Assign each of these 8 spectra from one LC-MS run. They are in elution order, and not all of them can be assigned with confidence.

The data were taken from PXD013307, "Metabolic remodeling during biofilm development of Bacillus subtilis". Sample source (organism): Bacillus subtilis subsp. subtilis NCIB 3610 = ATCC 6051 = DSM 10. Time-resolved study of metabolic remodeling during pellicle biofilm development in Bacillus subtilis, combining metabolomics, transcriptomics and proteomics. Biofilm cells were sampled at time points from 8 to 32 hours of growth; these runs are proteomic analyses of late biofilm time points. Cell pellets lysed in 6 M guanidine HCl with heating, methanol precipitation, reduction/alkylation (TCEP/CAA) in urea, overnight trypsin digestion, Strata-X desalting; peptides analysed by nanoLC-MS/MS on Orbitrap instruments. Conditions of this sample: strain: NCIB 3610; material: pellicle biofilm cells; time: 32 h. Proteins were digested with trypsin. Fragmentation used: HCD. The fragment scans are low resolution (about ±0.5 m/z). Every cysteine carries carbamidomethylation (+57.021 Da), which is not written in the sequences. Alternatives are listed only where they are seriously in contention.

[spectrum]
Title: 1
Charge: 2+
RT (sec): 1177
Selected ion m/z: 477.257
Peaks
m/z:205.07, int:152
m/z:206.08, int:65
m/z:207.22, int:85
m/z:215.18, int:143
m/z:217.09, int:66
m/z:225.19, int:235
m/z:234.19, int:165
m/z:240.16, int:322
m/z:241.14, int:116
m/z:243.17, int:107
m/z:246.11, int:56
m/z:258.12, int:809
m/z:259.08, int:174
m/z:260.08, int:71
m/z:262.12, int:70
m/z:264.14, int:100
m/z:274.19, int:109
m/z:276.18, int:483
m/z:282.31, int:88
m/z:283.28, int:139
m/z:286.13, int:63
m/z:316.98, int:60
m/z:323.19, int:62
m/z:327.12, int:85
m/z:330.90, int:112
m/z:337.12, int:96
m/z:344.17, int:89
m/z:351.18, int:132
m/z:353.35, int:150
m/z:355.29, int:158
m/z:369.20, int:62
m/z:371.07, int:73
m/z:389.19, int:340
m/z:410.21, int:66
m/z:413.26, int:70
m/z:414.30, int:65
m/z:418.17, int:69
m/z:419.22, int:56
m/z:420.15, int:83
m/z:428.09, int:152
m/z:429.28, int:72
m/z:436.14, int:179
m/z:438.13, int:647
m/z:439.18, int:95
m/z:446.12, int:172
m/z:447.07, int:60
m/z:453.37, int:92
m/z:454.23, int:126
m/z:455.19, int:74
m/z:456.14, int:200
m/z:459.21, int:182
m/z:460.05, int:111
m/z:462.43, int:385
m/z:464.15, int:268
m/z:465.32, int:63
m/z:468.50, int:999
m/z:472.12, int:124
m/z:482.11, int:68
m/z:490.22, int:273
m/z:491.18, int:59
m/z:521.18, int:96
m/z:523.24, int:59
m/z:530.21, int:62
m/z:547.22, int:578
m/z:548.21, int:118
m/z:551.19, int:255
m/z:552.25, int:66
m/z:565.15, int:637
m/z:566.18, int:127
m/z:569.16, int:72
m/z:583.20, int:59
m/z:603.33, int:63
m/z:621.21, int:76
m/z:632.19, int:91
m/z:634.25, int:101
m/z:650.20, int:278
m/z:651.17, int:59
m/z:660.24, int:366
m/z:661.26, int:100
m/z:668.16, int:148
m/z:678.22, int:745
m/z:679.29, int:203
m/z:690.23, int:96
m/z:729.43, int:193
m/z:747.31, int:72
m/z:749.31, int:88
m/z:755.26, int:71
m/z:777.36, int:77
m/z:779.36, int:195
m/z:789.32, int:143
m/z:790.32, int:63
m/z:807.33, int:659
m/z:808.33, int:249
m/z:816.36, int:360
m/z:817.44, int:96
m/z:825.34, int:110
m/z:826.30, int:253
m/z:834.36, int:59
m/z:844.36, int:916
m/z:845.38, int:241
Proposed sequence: no confident match

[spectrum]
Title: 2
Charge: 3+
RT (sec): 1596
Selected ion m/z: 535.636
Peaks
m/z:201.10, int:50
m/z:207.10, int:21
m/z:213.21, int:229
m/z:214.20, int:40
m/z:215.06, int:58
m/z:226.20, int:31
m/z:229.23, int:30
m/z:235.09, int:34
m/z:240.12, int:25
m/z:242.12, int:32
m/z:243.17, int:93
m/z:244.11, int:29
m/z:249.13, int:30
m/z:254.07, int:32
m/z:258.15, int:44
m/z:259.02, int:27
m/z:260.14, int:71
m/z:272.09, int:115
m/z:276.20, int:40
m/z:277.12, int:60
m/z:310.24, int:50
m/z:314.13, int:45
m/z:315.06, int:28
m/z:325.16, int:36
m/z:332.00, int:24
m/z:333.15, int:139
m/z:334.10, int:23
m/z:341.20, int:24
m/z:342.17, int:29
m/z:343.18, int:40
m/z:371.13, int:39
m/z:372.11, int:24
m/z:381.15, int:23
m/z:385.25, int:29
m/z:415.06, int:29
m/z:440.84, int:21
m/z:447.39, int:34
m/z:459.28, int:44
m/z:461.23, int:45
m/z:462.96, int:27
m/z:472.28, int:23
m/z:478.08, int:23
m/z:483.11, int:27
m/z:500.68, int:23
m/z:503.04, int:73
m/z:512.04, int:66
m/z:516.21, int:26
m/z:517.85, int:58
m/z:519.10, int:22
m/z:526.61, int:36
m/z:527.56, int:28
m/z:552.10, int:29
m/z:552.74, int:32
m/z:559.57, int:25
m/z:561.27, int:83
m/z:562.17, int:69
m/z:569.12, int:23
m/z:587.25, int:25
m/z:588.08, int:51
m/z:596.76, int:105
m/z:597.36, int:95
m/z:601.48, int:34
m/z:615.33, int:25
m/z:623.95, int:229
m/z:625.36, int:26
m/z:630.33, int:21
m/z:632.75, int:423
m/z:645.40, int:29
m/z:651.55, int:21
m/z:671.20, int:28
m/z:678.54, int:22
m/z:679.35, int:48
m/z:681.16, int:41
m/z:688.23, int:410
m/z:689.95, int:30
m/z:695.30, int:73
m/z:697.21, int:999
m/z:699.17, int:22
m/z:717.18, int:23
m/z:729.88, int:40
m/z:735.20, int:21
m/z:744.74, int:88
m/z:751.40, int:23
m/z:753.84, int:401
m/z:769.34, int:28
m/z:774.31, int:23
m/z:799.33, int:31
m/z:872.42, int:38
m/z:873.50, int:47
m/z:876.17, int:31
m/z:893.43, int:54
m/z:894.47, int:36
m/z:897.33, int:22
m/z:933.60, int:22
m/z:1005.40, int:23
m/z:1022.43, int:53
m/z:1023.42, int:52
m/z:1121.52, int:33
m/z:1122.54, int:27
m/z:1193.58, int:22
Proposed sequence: VLEAAVEK[Butyryl]AYKGEK (very likely, 90%)
Modifications: butyrylation on K8 | Matched intensity: 50% | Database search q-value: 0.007 | Protein: Isocitrate dehydrogenase [NADP] (icd, P39126) | Protein positions: 41-54
Fragment matches: 213.21 [b2], 314.13 [a3], 333.15 [y3], 342.17 [b3], 461.23 [y4], 561.27 [y9++], 596.76 [y10++], 632.75 [y11++], 688.23 [y12-H2O++ or y12-NH3++], 695.30 [y6], 697.21 [y12++], 744.74 [y13-NH3++ or y13-H2O++], 753.84 [y13++], 1022.43 [y8], 1121.52 [y9], 1122.54 [y9 M+1]

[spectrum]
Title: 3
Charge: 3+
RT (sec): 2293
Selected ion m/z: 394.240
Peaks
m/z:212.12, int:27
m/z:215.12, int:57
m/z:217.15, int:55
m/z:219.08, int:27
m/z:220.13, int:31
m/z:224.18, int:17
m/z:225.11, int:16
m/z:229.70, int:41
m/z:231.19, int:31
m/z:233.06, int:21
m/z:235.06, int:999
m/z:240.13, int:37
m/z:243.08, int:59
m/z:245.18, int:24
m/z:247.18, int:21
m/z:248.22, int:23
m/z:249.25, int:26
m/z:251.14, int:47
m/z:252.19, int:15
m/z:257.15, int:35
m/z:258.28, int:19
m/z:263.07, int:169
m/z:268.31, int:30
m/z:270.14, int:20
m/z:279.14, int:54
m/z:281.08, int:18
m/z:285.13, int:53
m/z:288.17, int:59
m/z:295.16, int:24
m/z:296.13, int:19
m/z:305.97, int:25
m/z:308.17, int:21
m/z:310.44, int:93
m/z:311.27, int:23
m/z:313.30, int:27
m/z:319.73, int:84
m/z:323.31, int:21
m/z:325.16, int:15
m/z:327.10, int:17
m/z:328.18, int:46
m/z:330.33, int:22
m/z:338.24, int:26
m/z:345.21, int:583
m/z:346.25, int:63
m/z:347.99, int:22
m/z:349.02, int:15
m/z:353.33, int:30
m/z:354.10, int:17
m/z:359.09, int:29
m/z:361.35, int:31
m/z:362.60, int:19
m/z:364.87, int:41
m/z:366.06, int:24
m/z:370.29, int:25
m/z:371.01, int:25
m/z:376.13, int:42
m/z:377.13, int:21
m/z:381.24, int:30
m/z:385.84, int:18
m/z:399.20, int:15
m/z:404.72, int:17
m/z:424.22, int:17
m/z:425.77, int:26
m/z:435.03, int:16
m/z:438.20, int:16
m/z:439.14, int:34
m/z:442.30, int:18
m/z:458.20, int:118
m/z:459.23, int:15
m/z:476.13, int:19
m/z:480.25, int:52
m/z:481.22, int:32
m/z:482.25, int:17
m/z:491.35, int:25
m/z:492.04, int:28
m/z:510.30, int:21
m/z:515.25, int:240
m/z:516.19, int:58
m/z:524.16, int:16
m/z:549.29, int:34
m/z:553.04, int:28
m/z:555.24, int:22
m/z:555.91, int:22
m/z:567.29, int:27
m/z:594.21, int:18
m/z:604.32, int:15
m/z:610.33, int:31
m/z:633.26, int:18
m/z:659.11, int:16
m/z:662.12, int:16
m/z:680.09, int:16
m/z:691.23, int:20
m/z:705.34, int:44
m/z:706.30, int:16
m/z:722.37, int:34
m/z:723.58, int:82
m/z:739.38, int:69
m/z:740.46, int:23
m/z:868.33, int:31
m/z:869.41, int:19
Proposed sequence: AKLEE[Dehydrated]LGLGLR (likely, 80%)
Fragment matches: 288.17 [y2], 295.16 [b3-H2O], 345.21 [y3], 458.20 [y4], 459.23 [y4 M+1], 515.25 [y5], 516.19 [y5 M+1], 739.38 [y7], 740.46 [y7 M+1]

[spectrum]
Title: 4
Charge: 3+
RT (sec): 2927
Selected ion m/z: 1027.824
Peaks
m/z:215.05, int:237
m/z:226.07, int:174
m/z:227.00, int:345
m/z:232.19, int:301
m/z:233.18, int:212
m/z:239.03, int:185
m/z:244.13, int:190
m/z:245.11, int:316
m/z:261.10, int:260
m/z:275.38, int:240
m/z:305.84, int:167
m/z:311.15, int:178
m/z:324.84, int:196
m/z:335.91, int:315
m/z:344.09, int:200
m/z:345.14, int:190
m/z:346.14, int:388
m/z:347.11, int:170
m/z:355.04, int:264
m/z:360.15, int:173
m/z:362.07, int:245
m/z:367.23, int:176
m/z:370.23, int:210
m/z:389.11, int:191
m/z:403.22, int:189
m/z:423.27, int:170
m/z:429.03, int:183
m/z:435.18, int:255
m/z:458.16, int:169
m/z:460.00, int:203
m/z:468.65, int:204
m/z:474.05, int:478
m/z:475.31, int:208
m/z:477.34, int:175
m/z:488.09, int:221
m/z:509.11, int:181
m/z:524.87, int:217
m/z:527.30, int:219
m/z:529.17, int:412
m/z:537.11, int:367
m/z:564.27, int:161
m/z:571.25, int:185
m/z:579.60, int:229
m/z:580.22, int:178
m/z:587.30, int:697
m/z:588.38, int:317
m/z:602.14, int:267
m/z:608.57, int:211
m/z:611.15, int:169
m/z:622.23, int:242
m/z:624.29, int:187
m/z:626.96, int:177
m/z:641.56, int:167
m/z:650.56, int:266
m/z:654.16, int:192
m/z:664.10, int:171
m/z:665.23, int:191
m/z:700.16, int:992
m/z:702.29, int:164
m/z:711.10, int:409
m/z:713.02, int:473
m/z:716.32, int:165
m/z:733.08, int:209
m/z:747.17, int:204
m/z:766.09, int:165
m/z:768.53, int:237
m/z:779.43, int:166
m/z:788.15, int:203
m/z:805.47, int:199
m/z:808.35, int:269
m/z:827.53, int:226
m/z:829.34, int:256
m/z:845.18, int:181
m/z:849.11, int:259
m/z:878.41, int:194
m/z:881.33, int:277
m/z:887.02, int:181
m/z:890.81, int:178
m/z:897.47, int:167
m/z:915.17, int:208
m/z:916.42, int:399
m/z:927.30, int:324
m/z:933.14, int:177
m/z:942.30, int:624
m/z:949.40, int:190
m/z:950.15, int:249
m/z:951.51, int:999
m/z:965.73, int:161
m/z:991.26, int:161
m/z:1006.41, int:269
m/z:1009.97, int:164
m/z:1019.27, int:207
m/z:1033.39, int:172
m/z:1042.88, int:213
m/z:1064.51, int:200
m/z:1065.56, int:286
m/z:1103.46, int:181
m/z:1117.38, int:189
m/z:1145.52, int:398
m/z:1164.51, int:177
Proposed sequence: IREQADMATGAVGMITDGSM[Oxidation]AEEILQNGR picked at isotope +1 (very likely, 90%); else IREQADMATGAVGM[Oxidation]ITDGSMAEEILQNGR picked at isotope +1 (long shot, 10%)
These differ only in where the modification sits.
Modifications: oxidation on M20 | Matched intensity: 22% | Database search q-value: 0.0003 | Protein: NADPH dehydrogenase (namA, P54550) | Protein positions: 272-300
Fragment matches, assuming the first: 232.19 [y2], 346.14 [y3], 458.16 [b8++], 474.05 [y4], 527.30 [b4], 537.11 [b10++], 580.22 [b5-H2O], 587.30 [y5], 588.38 [y5 M+1], 622.23 [b12++], 700.16 [y6], 713.02 [b6], 716.32 [b14++], 829.34 [y7], 890.81 [y16++]

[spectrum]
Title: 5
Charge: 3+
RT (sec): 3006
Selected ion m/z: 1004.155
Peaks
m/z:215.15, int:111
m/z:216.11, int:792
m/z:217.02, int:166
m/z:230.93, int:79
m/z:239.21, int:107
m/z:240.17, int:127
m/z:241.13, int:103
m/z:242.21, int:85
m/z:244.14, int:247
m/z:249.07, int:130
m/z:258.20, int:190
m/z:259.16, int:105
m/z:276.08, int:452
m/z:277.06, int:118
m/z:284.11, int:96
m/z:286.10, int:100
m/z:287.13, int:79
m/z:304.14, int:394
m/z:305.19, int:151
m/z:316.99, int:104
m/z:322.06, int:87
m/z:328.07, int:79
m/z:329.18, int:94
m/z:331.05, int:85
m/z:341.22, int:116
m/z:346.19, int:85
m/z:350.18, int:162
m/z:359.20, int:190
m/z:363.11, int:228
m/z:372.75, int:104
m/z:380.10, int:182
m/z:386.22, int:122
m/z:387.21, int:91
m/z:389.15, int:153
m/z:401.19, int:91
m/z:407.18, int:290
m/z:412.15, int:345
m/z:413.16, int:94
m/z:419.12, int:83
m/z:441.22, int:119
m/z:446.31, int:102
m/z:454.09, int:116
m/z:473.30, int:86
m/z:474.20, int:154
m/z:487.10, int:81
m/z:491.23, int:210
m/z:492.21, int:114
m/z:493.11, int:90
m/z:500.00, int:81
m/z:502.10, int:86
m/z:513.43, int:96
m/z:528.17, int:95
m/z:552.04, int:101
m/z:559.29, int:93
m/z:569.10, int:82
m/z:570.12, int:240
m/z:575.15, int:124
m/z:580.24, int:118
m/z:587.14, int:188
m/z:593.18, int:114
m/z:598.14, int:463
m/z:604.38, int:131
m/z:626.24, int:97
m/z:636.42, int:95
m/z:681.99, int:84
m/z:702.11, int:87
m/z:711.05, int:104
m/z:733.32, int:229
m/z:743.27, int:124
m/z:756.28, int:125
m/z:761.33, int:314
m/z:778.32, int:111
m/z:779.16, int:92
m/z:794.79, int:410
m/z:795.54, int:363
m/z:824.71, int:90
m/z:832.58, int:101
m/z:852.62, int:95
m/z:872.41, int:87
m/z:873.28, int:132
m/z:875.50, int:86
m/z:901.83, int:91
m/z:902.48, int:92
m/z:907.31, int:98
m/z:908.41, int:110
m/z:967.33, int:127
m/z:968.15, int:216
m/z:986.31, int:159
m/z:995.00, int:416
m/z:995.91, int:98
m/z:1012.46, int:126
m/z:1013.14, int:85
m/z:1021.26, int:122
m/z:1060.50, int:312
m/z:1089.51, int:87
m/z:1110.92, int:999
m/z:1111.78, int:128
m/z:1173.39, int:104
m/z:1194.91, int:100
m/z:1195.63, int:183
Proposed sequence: SQFQIWTN[Deamidated]AMVDTSEGNRELTNQALR (toss-up, 50%); else SQFQIWTNAMVDTSEGNRELTNQALR picked at isotope +1 (long shot, 25%); else SQFQIWTNAMVDTSEGN[Deamidated]RELTNQALR (long shot, 15%)
Protein: Polyketide biosynthesis cytochrome P450 PksS (pksS, O31785) | Protein positions: 166-191
Fragment matches, assuming the first: 216.11 [b2], 341.22 [y3-H2O], 359.20 [y3], 363.11 [b3], 474.20 [b4-NH3], 487.10 [y4], 491.23 [b4], 604.38 [b5], 794.79 [y14++], 852.62 [y15++], 1060.50 [y19++], 1110.92 [y20++]

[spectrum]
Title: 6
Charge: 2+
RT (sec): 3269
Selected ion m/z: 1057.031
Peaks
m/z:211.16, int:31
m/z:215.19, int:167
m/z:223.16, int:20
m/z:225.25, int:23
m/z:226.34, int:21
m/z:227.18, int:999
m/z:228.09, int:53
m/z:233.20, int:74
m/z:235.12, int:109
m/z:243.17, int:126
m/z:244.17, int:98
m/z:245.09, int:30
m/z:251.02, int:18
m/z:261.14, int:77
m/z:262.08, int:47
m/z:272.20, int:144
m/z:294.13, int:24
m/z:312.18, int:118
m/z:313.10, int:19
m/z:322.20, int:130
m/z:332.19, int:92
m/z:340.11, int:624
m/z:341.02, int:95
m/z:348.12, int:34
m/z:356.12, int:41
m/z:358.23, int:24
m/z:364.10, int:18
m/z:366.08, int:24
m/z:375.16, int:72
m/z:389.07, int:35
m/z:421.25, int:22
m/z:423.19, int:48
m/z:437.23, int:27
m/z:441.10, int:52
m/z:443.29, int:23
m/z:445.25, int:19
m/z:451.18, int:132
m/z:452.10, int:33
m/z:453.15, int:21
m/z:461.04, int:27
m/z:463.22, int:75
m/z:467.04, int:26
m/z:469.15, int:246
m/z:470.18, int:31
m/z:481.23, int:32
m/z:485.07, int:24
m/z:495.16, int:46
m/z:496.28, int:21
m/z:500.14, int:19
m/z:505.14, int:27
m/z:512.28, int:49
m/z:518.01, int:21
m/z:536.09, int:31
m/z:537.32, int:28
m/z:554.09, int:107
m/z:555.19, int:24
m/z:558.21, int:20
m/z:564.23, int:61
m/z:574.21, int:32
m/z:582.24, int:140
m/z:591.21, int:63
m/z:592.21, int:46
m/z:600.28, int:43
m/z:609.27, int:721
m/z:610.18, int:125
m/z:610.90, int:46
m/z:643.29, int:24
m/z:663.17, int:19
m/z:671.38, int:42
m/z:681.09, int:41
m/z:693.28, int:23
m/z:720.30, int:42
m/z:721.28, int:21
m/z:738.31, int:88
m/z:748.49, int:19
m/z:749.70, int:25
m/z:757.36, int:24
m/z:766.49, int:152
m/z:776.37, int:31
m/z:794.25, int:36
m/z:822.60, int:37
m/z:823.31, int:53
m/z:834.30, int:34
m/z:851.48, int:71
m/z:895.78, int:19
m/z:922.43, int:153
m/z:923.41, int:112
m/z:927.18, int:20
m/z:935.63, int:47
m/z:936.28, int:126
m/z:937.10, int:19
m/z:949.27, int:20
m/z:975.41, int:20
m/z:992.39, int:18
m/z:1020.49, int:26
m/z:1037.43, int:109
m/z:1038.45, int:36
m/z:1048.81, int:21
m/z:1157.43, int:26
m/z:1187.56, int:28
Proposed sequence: ELPELPYAYDALEPHIDK (near certain, 99%)
Modifications: none | Matched intensity: 50% | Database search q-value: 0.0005 | Protein: Superoxide dismutase [Mn] (sodA, P54375) | Protein positions: 4-21 | Specificity: one end was not made by the enzyme
Fragment matches: 215.19 [a2], 243.17 [b2], 262.08 [y2], 312.18 [a3], 322.20 [b3-H2O], 340.11 [b3], 358.23 [y3-NH3], 375.16 [y3], 441.10 [a4], 451.18 [b4-H2O], 452.10 [b4-H2O M+1], 469.15 [b4], 470.18 [b4 M+1], 495.16 [y4-NH3], 496.28 [y4-NH3 M+1], 512.28 [y4], 564.23 [b5-H2O], 582.24 [b5], 609.27 [y5], 610.18 [y5 M+1], 720.30 [y6-H2O], 738.31 [y6], 766.49 [y13++], 851.48 [y7], 922.43 [y8], 923.41 [y8 M+1], 1020.49 [y9-NH3], 1037.43 [y9], 1038.45 [y9 M+1]

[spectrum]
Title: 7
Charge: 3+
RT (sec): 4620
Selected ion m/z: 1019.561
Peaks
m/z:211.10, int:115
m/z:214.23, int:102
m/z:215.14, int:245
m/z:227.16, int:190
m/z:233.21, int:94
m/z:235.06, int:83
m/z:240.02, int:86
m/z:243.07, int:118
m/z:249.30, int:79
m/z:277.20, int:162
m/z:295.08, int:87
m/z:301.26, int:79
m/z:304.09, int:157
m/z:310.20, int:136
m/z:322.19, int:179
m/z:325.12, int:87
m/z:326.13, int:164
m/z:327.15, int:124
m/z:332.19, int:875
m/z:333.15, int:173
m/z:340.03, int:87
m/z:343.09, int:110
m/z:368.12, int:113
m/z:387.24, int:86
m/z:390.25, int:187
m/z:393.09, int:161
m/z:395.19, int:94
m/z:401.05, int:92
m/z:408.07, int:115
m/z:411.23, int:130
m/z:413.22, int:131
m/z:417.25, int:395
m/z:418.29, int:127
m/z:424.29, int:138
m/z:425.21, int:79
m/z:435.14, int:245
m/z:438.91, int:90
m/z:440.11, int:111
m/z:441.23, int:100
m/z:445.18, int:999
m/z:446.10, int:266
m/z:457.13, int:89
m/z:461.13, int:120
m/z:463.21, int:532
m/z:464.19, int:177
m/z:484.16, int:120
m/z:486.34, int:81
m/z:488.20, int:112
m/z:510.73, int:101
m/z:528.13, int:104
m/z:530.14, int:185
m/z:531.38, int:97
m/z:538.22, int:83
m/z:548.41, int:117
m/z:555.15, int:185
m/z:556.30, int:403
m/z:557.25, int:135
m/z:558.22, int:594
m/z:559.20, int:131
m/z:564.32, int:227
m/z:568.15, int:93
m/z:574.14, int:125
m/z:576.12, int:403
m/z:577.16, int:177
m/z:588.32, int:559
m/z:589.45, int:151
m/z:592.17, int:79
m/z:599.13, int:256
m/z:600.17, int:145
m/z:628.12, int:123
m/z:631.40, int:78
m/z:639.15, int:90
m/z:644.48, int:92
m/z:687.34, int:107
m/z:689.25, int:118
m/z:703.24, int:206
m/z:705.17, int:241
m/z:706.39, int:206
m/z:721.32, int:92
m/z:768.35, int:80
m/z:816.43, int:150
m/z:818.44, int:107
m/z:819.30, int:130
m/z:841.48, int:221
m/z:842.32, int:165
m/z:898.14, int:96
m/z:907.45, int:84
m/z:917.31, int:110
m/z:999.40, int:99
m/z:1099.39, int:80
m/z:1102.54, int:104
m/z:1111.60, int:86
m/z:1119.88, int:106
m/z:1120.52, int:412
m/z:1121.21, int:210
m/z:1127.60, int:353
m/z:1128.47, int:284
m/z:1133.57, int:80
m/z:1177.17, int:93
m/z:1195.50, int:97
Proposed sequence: ELPAYMIPAYLIPLVNMPLTLN[Deamidated]GKLDR (very likely, 95%)
Modifications: deamidation on N22 | Matched intensity: 25% | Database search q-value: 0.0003 | Protein: Plipastatin synthase subunit A (ppsA, P39845) | Protein positions: 1965-1991
Fragment matches: 215.14 [a2], 243.07 [b2], 340.03 [b3], 411.23 [b4], 556.30 [b5-H2O], 557.25 [b5-H2O M+1], 574.14 [b5], 588.32 [y5], 589.45 [y5 M+1], 703.24 [y6], 705.17 [b6], 816.43 [y7], 818.44 [b7], 841.48 [y15++], 898.14 [y16++], 917.31 [y8], 1120.52 [y20++], 1121.21 [b20++], 1127.60 [y10], 1128.47 [y10 M+1]

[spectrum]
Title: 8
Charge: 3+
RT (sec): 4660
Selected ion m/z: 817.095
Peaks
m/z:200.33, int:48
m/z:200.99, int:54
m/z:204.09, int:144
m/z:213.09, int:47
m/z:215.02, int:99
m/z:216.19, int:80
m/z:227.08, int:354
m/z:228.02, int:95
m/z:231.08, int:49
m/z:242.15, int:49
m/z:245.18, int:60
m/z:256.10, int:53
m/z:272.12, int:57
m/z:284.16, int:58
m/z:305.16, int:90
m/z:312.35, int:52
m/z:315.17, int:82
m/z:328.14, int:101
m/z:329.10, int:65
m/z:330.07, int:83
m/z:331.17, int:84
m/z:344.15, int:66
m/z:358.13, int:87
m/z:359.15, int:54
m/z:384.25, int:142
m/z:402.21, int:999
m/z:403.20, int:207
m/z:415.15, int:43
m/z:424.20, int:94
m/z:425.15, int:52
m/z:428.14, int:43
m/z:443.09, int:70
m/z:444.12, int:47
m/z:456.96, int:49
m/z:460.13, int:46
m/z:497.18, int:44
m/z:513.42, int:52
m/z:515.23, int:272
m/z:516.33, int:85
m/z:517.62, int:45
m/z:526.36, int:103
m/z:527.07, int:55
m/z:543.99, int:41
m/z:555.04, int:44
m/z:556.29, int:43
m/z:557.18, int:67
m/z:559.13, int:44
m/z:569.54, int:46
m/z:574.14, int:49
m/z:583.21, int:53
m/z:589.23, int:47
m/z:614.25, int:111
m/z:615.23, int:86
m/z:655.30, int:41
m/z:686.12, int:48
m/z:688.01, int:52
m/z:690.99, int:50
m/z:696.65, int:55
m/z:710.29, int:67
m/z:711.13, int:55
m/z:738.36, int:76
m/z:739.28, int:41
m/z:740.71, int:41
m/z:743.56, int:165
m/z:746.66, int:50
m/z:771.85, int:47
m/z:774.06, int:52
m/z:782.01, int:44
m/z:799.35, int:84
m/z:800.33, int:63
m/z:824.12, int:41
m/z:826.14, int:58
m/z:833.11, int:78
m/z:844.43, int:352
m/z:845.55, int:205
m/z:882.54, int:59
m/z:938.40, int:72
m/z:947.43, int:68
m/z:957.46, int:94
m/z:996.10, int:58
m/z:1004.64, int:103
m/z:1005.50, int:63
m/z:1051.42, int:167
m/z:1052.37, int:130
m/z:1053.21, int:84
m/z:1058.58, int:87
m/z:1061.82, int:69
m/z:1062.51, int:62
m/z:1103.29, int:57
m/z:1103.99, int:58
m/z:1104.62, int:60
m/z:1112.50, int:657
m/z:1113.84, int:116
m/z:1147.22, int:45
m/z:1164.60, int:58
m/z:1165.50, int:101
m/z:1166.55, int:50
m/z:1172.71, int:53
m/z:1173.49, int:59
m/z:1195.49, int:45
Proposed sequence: LITNDEVEDILNTLTEVLPTGK with a sodium ion in place of a proton (+21.982 Da) (unlocalised) (very likely, 90%)
Protein: 3-oxo-glucose-6-phosphate:glutamate aminotransferase (ntdA, O07566) | Protein positions: 75-96
Fragment matches: 204.09 [y2], 227.08 [b2], 305.16 [y3], 328.14 [b3], 402.21 [y4], 403.20 [y4 M+1], 424.20 [b4-H2O], 515.23 [y5], 516.33 [y5 M+1], 526.36 [b9++], 557.18 [b5], 614.25 [y6], 844.43 [y8], 845.55 [y8 M+1], 882.54 [y16++], 957.46 [y9], 1004.64 [y18++], 1051.42 [b9], 1052.37 [b9 M+1], 1058.58 [y10], 1112.50 [y20++], 1164.60 [b10], 1172.71 [y11]